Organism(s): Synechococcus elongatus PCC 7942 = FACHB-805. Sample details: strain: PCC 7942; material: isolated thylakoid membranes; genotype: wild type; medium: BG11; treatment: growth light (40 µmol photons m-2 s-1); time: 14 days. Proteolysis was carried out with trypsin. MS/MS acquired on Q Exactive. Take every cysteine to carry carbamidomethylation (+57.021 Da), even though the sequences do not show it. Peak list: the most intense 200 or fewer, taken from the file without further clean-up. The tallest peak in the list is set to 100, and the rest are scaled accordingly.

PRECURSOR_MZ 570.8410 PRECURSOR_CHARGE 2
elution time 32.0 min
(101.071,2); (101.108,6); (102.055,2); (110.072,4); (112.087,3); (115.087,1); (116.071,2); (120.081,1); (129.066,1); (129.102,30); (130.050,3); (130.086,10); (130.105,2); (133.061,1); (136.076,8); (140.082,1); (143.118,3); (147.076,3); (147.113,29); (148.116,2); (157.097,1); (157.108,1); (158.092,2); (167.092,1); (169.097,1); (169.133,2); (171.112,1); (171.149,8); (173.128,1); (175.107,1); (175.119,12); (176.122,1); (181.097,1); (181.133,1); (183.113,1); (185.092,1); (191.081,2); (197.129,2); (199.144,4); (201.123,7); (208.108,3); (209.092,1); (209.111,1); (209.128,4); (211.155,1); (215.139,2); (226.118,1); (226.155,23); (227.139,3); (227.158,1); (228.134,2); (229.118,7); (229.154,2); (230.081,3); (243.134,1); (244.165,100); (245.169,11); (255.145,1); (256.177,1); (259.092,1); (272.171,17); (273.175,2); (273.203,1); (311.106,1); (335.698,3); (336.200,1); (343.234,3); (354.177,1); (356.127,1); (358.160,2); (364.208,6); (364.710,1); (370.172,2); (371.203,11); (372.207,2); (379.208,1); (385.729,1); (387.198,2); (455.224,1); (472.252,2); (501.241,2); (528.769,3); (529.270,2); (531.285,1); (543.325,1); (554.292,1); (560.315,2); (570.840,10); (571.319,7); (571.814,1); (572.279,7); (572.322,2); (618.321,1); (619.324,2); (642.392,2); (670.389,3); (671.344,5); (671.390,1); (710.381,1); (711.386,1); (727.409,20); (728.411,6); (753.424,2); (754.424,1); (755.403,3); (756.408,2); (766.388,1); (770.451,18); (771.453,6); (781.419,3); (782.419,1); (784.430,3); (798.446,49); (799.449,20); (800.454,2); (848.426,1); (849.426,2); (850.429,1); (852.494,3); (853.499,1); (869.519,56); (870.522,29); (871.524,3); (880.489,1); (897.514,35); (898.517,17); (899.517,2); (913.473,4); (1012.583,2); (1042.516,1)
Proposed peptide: RVDTVVGAVPK
Confidence: 99%
Mods: none; Calculated monoisotopic mass: 1139.6663 Da; Matched intensity: 77%; Bond coverage: 8 of 10; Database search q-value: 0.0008; Measured neutral mass: 1139.667 Da; Peptide ends: one end was not made by the enzyme; Residues the ladder does not order: R1-V2
Assignments: 244.165: y2, 869.519: a9, 798.446: b8, 897.514: b9, 129.102: y1-H2O, 147.113: y1, 870.522: a9 isotope, 226.155: y2-H2O, 799.449: b8 isotope, 727.409: b7, 770.451: a8, 898.517: b9 isotope, 371.203: b3, 245.169: y2 isotope, 130.086: y1-NH3, 570.840: parent++, 171.149: int. VV-CO, 201.123: int. TV, 771.453: a8 isotope, 101.108: immonium K, 728.411: b7 isotope, 364.208: b7++, 199.144: int. VV, 143.118: int. AV-CO, 871.524: a9 2nd isotope, 227.139: y2-NH3, 335.698: b6++, 343.234: y3, 781.419: b8-NH3, 670.389: b6, 112.087: immonium R-NH3, 800.454: b8 2nd isotope, 472.252: b4, 197.129: int. VP, 228.134: int. VGA, 899.517: b9 2nd isotope, 101.071: int. GA-CO, 169.133: int. VP-CO, 148.116: y1 isotope, 372.207: b3 isotope, 130.105: y1-H2O isotope, 642.392: a6, 227.158: y2-H2O isotope, 157.097: int. VG, 364.710: b7++ isotope, 710.381: b7-NH3, 880.489: b9-NH3, 782.419: b8-NH3 isotope, 354.177: b3-NH3, 171.112: int. AV, 336.200: b6++ isotope, 711.386: b7-NH3 isotope, 256.177: b2, 554.292: b5-NH3, 455.224: b4-NH3, 671.390: b6 isotope, 183.113: int. TV-H2O, 129.066: int. GA, 173.128: int. TV-CO